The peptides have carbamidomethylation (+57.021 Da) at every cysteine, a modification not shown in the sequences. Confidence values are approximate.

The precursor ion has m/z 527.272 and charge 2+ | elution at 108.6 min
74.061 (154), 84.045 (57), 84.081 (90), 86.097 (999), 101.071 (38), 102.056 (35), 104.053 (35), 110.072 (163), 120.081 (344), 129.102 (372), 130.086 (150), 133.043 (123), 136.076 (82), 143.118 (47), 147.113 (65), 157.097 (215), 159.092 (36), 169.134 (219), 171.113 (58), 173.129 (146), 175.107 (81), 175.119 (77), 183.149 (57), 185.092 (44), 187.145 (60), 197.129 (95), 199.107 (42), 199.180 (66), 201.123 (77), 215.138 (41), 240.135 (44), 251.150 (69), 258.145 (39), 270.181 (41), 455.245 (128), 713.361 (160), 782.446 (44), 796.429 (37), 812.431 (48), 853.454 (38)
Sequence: [Carbamyl]-TPVGFFQSK (75%); alternatively another sequence or form (25%)
Ions assigned: 129.102 (y1-H2O), 120.081 (imm. F), 713.361 (y6), 74.061 (imm. T), 130.086 (y1-NH3), 455.245 (y8(2+)), 84.081 (imm. K-NH3), 147.113 (y1), 84.045 (imm. Q-NH3), 812.431 (y7), 101.071 (imm. Q)

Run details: The sample derives from Nematostella vectensis. Proteins were cut into peptides with trypsin. Acquisition: HCD on Q Exactive.